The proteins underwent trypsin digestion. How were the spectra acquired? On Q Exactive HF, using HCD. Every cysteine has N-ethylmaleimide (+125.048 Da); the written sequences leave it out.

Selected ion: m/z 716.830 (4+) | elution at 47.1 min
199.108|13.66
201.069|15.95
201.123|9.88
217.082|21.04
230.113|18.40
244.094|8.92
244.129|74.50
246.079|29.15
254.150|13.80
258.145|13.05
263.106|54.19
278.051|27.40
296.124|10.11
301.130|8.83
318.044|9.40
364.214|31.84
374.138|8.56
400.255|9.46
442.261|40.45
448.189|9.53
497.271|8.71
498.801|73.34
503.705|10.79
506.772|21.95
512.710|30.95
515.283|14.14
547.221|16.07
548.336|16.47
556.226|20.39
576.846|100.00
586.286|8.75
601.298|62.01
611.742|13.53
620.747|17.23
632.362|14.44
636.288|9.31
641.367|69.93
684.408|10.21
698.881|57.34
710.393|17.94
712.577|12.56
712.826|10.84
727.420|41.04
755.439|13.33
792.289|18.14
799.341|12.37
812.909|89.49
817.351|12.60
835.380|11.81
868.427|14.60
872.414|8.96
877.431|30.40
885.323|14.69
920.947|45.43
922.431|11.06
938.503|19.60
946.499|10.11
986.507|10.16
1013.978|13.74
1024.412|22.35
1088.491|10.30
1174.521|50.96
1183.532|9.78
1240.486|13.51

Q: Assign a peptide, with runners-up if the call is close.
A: TPYHHSDGESECDEGVLGVPTTRPR (confidence 99%)

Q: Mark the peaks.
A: 199.11 [b2] | 217.08 [internal-ES] | 254.15 [internal-GVP] | 301.13 [internal-YH] | 364.21 [y6++] | 442.26 [y8++] | 448.19 [b8++] | 498.80 [y9++] | 503.71 [b9-H2O++] | 512.71 [b9++] | 547.22 [b10-H2O++] | 548.34 [y10++] | 556.23 [b10++] | 576.85 [y11++] | 611.74 [b11-H2O++] | 620.75 [b11++] | 632.36 [y12-H2O++] | 636.29 [b5] | 641.37 [y12++] | 698.88 [y13++] | 710.39 [y6-NH3] | 712.58 [precursor-NH3++++] | 712.83 [precursor-NH3++++ M+1] | 727.42 [y6] | 792.29 [b13++] | 812.91 [y14++] | 868.43 [y15-H2O++] | 877.43 [y15++] | 885.32 [b15++] | 920.95 [y16++] | 1013.98 [y18++] | 1024.41 [b9] | 1183.53 [y21++] | 1240.49 [b11]

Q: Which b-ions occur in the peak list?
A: b2, b5, b8, b9, b10, b11, b13 and b15.

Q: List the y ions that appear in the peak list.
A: y6, y8, y9, y10, y11, y12, y13, y14, y15, y16, y18 and y21.

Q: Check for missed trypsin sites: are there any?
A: No missed cleavages.